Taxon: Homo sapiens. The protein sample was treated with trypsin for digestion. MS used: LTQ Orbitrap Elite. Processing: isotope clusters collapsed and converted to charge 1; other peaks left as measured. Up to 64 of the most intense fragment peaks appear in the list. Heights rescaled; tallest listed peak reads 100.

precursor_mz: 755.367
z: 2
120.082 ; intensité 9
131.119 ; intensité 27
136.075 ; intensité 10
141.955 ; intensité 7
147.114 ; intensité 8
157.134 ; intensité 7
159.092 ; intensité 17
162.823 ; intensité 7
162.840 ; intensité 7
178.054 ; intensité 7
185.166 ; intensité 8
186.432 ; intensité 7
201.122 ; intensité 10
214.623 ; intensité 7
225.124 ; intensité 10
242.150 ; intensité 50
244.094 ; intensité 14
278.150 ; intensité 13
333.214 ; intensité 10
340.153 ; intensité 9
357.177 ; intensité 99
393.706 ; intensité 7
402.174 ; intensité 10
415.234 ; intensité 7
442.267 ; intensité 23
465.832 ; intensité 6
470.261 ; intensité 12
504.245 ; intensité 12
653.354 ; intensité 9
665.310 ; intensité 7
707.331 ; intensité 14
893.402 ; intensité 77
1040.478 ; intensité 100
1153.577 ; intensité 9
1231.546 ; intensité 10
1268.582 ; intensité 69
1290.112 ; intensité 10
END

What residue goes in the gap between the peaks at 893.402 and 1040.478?
Gap 147.076: phenylalanine (F), residue mass 147.068.

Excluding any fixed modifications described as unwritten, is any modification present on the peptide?
Yes, it is modified: carbamidomethylation on C9.

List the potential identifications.
#1 LQDIFGEDC[+57.0215]VSVK | high, 99%

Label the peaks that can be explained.
* 120.082 = imm(F)
* 147.114 = y1+
* 225.124 = b2-NH3+
* 242.150 = b2+
* 244.094 = int(QD)
* 333.214 = y3+
* 340.153 = b3-NH3+
* 357.177 = b3+
* 442.267 = a4+
* 470.261 = b4+
* 504.245 = int(QDIF)
* 707.331 = y6+
* 893.402 = y8+
* 1040.478 = y9+
* 1268.582 = y11+